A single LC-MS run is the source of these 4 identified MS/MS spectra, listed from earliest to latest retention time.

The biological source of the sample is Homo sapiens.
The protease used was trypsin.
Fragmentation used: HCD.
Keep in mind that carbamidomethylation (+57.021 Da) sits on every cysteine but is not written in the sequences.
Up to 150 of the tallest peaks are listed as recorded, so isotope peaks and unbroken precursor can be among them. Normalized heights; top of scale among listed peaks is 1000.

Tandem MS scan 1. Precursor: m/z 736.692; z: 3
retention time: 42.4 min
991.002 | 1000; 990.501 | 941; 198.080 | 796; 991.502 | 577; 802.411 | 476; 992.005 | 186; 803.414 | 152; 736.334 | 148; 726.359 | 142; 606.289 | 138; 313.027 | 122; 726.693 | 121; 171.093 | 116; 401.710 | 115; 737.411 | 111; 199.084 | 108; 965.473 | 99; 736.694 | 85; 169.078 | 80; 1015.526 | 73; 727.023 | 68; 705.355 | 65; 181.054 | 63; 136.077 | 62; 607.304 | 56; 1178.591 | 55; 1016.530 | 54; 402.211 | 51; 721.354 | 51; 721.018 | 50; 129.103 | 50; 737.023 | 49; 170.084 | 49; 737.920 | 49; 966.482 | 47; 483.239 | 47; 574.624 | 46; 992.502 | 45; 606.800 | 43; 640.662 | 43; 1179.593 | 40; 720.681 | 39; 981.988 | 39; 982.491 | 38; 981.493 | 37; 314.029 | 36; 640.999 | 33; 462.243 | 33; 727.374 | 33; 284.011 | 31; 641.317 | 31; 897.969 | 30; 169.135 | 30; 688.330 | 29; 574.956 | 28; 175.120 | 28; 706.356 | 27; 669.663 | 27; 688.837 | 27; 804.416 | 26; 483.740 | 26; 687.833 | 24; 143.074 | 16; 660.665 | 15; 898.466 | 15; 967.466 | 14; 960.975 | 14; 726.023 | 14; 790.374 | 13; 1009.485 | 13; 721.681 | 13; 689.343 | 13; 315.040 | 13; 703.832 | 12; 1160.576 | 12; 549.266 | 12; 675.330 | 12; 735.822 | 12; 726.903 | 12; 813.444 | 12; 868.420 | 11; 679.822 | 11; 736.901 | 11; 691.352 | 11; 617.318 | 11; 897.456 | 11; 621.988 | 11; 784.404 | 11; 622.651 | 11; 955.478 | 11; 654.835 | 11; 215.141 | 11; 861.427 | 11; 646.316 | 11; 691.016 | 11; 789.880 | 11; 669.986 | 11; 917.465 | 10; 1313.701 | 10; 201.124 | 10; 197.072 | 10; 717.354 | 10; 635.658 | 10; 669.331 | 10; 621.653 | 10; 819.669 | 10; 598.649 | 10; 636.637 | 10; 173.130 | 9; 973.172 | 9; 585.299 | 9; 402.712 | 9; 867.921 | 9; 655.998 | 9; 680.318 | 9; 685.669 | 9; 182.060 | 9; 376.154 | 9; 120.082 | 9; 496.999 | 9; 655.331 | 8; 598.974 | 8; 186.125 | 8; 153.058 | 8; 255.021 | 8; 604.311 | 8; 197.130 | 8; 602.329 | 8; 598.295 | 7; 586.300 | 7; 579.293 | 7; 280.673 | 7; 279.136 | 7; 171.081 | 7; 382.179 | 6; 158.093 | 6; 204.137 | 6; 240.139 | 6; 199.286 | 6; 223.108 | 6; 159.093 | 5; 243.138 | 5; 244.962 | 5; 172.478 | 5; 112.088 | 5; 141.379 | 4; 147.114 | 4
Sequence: (ac)-WADRLESTGGKYPVGSESAR [strong]
Matched intensity: 56%
Protein match: Activity-regulated cytoskeleton-associated protein (ARC, Q7LC44)
Position in protein: 126-145
Matched peaks:
112.09 Imm-R-NH3
136.08 Imm-Y
158.09 y1-NH3
159.09 Imm-W
169.14 int(PV-CO)
175.12 y1
186.13 int(GK)
197.13 int(PV)
215.14 int(LE-CO)
223.11 y4-NH3 2+
243.14 int(LE)
401.71 y8 2+
402.21 y8 2+ 13C
402.71 y8 2+ 13C2
483.24 y9 2+
483.74 y9 2+ 13C
549.27 y5
598.65 y17 3+
604.31 y12 2+
606.29 y6
646.32 y13-NH3 2+
654.84 y13 2+
655.33 y13 2+ 13C
660.67 y19 3+
688.33 y7-NH3
705.36 y7
706.36 y7 13C
736.69 p 3+
737.02 p 3+ 13C
784.40 y8-H2O
802.41 y8
803.41 y8 13C
804.42 y8 13C2
897.46 y17 2+
965.47 y9
966.48 y9 13C
981.49 y19-H2O 2+
981.99 y19-H2O 2+ 13C
982.49 y19-H2O 2+ 13C2
990.50 y19 2+
991.00 y19 2+ 13C
991.50 y19 2+ 13C2
992.01 y19 2+ 13C3

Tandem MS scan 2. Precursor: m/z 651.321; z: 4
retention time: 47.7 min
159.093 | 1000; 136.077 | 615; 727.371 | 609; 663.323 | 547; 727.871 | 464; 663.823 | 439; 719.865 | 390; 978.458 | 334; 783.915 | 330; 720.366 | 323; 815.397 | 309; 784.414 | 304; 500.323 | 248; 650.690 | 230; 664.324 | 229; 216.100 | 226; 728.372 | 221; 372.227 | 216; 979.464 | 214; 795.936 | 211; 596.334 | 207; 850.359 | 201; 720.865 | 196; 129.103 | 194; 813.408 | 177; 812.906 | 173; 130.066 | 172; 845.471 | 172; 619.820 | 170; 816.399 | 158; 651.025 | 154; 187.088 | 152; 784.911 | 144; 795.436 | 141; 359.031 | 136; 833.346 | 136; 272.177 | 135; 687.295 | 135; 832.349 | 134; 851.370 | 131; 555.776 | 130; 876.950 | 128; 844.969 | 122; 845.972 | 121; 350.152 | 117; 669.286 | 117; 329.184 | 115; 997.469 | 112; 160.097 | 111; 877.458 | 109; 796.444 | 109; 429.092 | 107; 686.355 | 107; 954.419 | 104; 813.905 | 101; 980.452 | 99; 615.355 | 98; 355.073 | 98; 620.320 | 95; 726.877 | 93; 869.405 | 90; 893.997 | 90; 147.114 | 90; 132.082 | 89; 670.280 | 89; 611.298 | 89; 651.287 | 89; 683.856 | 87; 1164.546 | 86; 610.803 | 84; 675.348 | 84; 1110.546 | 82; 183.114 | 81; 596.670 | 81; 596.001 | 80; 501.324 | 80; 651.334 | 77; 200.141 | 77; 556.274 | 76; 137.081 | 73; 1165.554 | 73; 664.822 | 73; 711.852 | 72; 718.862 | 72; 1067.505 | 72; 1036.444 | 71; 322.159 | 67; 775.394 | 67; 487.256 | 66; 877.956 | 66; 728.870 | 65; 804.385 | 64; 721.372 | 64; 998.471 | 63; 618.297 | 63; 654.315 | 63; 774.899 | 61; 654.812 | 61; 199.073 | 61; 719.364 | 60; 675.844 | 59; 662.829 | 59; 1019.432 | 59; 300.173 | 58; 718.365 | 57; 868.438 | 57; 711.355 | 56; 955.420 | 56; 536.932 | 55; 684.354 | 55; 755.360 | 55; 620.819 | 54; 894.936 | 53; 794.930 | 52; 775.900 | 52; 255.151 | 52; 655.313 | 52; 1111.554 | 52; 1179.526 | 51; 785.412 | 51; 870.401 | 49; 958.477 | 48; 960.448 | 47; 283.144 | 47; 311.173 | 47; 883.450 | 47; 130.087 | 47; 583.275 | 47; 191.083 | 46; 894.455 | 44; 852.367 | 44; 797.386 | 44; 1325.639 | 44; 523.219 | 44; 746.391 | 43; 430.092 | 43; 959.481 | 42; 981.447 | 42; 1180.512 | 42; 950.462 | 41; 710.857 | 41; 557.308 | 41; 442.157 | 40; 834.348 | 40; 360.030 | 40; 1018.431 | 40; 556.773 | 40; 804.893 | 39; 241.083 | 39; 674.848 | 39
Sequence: QVGGSEEYWLSQIQNHMN(deam)GPAKK [very strong]
Matched intensity: 46%
Protein match: Activity-regulated cytoskeleton-associated protein (ARC, Q7LC44)
Position in protein: 230-252
Matched peaks:
129.10 y1-H2O
130.09 y1-NH3
136.08 Imm-Y
137.08 Imm-Y 13C
147.11 y1
159.09 Imm-W
160.10 Imm-W 13C
200.14 a2
216.10 int(SQ)
272.18 int(WL-CO)
300.17 int(WL)
311.17 int(LSQ-H2O)
322.16 int(YW-CO)
329.18 int(LSQ)
350.15 int(YW)
500.32 y5
501.32 y5 13C
611.30 y11-NH3 2+
615.36 y6
619.82 y11 2+
620.32 y11 2+ 13C
620.82 y11 2+ 13C2
669.29 b7-H2O
670.28 b7-NH3
675.35 y12-NH3 2+
675.84 y12-NH3 2+ 13C
683.86 y12 2+
684.35 y12 2+ 13C
687.30 b7
718.37 y13-H2O 2+
718.86 y13-NH3 2+
719.36 y13-NH3 2+ 13C
727.37 y13 2+
727.87 y13 2+ 13C
728.37 y13 2+ 13C2
728.87 y13 2+ 13C3
746.39 y7
774.90 y14-H2O 2+
775.39 y14-NH3 2+
775.90 y14-NH3 2+ 13C
783.92 y14 2+
784.41 y14 2+ 13C
784.91 y14 2+ 13C2
785.41 y14 2+ 13C3
832.35 b8-H2O
833.35 b8-NH3
834.35 b8-NH3 13C
850.36 b8
868.44 y15-NH3 2+
876.95 y15 2+
877.46 y15 2+ 13C
877.96 y15 2+ 13C2
883.45 y8
958.48 y16 2+
980.45 y9-NH3
981.45 y9-NH3 13C
1018.43 b9-H2O
1019.43 b9-NH3
1036.44 b9
1164.55 b21 2+
1179.53 y21-NH3 2+

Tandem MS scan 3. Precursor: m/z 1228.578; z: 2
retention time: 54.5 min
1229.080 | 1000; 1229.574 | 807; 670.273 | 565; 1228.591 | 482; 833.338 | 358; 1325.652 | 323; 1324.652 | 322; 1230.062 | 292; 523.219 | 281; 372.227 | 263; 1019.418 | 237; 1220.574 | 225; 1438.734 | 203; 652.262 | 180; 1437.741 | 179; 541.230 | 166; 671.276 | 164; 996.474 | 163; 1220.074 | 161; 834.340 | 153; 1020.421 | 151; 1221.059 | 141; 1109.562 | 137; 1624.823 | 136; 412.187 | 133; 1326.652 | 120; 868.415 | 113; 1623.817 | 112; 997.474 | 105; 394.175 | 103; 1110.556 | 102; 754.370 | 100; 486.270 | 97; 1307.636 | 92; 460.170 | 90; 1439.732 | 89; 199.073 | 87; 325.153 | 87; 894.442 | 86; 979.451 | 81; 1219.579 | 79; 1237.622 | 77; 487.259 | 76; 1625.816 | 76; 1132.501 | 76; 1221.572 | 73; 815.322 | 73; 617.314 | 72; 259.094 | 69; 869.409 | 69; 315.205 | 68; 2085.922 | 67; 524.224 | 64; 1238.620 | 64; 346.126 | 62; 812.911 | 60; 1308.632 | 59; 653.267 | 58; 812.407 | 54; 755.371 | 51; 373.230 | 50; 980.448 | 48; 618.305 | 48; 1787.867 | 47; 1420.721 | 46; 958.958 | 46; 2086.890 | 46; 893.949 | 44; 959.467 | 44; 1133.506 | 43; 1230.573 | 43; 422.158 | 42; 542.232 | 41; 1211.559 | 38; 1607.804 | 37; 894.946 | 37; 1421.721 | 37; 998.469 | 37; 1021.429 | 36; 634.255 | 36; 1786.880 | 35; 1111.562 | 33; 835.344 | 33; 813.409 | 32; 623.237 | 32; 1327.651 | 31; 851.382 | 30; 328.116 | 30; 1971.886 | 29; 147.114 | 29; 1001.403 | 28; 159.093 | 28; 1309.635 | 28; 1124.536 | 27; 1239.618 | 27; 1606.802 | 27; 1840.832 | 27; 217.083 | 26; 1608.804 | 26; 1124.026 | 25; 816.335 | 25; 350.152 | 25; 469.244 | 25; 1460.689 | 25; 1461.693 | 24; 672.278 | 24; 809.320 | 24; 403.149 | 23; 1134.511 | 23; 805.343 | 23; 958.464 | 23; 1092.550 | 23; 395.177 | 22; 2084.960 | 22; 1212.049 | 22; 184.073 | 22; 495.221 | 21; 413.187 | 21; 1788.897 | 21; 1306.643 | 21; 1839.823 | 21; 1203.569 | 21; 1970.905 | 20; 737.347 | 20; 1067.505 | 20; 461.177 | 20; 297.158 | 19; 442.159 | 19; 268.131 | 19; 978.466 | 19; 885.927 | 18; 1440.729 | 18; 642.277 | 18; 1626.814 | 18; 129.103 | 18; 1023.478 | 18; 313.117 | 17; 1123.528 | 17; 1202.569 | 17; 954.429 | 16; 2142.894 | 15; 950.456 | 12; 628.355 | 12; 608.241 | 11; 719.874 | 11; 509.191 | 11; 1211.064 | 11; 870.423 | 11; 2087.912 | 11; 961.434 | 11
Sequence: (pyro)-QVGGSEEYWLSQIQNHMNGPAK [very strong]
Matched intensity: 66%
Protein match: Activity-regulated cytoskeleton-associated protein (ARC, Q7LC44)
Position in protein: 230-251
Matched peaks:
129.10 y1-H2O
147.11 y1
159.09 Imm-W
199.07 int(SE-H2O)
217.08 int(SE)
259.09 int(EE)
268.13 b3
297.16 a4
315.21 y3
325.15 b4
328.12 int(SEE-H2O)
346.13 int(SEE)
350.15 int(YW)
372.23 y4
373.23 y4 13C
394.18 b5-H2O
395.18 b5-H2O 13C
403.15 int(GSEE)
412.19 b5
413.19 b5 13C
422.16 int(EEY)
469.24 y5-NH3
486.27 y5
509.19 int(SEEY)
523.22 b6-H2O
524.22 b6-H2O 13C
541.23 b6
542.23 b6 13C
608.24 int(EEYW)
617.31 y6
642.28 a7
652.26 b7-H2O
653.27 b7-H2O 13C
670.27 b7
671.28 b7 13C
672.28 b7 13C2
737.35 y7-NH3
754.37 y7
755.37 y7 13C
805.34 a8
812.41 y14 2+
812.91 y14 2+ 13C
813.41 y14 2+ 13C2
815.32 b8-H2O
833.34 b8
834.34 b8 13C
835.34 b8 13C2
851.38 y8-NH3
868.42 y8
893.95 y15 2+
958.46 y16 2+
958.96 y16 2+ 13C
959.47 y16 2+ 13C2
979.45 y9-NH3
980.45 y9-NH3 13C
996.47 y9
997.47 y9 13C
998.47 y9 13C2
1001.40 b9-H2O
1019.42 b9
1020.42 b9 13C
1021.43 b9 13C2
1109.56 y10
1123.53 y20 2+
1124.03 y20 2+ 13C
1124.54 y20 2+ 13C2
1132.50 b10
1133.51 b10 13C
1134.51 b10 13C2
1219.58 p-H2O 2+
1220.07 p-NH3 2+
1220.57 p-NH3 2+ 13C
1237.62 y11
1238.62 y11 13C
1239.62 y11 13C2
1306.64 y12-H2O
1307.64 y12-NH3
1308.63 y12-NH3 13C
1309.64 y12-NH3 13C2
1324.65 y12
1325.65 y12 13C
1326.65 y12 13C2
1327.65 y12 13C3
1420.72 y13-NH3
1421.72 y13-NH3 13C
1437.74 y13
1438.73 y13 13C
1439.73 y13 13C2
1440.73 y13 13C3
1460.69 b13
1461.69 b13 13C
1606.80 y14-NH3
1607.80 y14-NH3 13C
1608.80 y14-NH3 13C2
1623.82 y14
1624.82 y14 13C
1625.82 y14 13C2
1626.81 y14 13C3
1786.88 y15

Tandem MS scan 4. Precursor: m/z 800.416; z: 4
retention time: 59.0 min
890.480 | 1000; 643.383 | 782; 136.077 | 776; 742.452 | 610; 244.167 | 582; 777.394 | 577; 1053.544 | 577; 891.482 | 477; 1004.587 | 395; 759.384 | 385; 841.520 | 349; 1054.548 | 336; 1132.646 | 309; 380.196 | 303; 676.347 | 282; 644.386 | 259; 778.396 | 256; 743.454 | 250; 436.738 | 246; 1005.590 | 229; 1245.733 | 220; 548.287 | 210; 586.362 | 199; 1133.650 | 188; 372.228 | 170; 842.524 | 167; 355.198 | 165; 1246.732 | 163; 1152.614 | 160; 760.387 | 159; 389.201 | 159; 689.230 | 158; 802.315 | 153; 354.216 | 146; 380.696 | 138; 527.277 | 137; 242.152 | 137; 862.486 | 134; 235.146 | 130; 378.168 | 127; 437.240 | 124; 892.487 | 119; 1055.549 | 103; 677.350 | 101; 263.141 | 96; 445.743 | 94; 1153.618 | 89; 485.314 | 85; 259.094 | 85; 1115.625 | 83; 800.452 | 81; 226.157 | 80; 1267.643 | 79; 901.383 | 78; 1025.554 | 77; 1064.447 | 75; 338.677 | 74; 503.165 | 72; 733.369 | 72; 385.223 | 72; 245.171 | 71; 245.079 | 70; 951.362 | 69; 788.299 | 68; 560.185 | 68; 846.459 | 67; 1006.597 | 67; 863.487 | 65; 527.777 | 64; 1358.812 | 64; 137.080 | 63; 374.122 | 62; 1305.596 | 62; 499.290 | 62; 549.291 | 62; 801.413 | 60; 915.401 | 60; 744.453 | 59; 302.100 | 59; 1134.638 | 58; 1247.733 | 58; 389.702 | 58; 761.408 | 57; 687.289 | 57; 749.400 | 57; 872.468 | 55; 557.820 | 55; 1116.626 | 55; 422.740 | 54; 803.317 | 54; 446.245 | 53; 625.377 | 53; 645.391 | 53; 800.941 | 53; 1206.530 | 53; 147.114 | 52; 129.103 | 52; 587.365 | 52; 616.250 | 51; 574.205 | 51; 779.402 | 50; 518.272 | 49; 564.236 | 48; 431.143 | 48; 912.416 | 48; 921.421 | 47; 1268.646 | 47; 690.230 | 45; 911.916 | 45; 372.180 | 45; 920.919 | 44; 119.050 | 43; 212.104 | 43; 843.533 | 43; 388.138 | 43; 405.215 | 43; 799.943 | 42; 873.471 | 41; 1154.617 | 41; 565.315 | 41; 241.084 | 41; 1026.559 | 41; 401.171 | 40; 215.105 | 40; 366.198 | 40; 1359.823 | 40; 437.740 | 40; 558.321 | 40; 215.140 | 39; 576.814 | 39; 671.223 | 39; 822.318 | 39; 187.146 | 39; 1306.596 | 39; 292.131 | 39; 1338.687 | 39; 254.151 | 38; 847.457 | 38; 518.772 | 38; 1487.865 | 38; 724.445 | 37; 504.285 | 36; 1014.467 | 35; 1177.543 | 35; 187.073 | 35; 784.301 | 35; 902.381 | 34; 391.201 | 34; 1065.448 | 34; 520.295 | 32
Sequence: RDLYQTLYVDADEEEIIQYVVGTLQPK [very strong]
Matched intensity: 88%
Protein match: Activity-regulated cytoskeleton-associated protein (ARC, Q7LC44)
Position in protein: 306-332
Matched peaks:
129.10 y1-H2O
136.08 Imm-Y
137.08 Imm-Y 13C
147.11 y1
187.07 int(DA)
187.15 int(TL-CO)
215.11 int(VD)
215.14 int(TL)
226.16 y2-H2O
235.15 int(YV-CO)
241.08 int(EE-H2O)
242.15 int(IQ)
244.17 y2
245.08 int(DE)
245.17 y2 13C
259.09 int(EE)
263.14 int(YV)
292.13 int(YQ)
302.10 int(DAD)
338.68 b5 2+
354.22 y3-H2O
355.20 y3-NH3
372.18 int(EEI)
372.23 y3
374.12 int(DEE)
378.17 int(YVD)
380.20 b6-H2O 2+
380.70 b6-H2O 2+ 13C
385.22 b3
388.14 int(EEE)
389.20 b6 2+
389.70 b6 2+ 13C
391.20 int(QYV)
401.17 int(VDAD)
405.22 int(LYQ)
431.14 int(DADE)
436.74 b7-H2O 2+
437.24 b7-H2O 2+ 13C
437.74 b7-H2O 2+ 13C2
445.74 b7 2+
446.25 b7 2+ 13C
485.31 y4
503.17 int(DEEE)
504.29 int(IQYV)
518.27 b8-H2O 2+
518.77 b8-H2O 2+ 13C
520.30 a4
527.28 b8 2+
527.78 b8 2+ 13C
548.29 b4
549.29 b4 13C
557.82 y10-H2O 2+
558.32 y10-H2O 2+ 13C
576.81 b9 2+
586.36 y5
587.37 y5 13C
625.38 y6-H2O
643.38 y6
644.39 y6 13C
645.39 y6 13C2
676.35 b5
677.35 b5 13C
724.45 y7-H2O
742.45 y7
743.45 y7 13C
744.45 y7 13C2
749.40 a6
759.38 b6-H2O
760.39 b6-H2O 13C
777.39 b6
778.40 b6 13C
779.40 b6 13C2
841.52 y8
842.52 y8 13C
843.53 y8 13C2
862.49 a7
863.49 a7 13C
872.47 b7-H2O
873.47 b7-H2O 13C
890.48 b7
891.48 b7 13C
892.49 b7 13C2
911.92 b15-H2O 2+
912.42 b15-H2O 2+ 13C
920.92 b15 2+
921.42 b15 2+ 13C
1004.59 y9
1005.59 y9 13C
1006.60 y9 13C2
1025.55 a8
1026.56 a8 13C
1053.54 b8
1054.55 b8 13C
1055.55 b8 13C2
1115.63 y10-NH3
1116.63 y10-NH3 13C
1132.65 y10
1133.65 y10 13C
1152.61 b9
1153.62 b9 13C
1154.62 b9 13C2
1245.73 y11
1246.73 y11 13C
1247.73 y11 13C2
1267.64 b10
1268.65 b10 13C
1338.69 b11
1358.81 y12
1359.82 y12 13C
1487.87 y13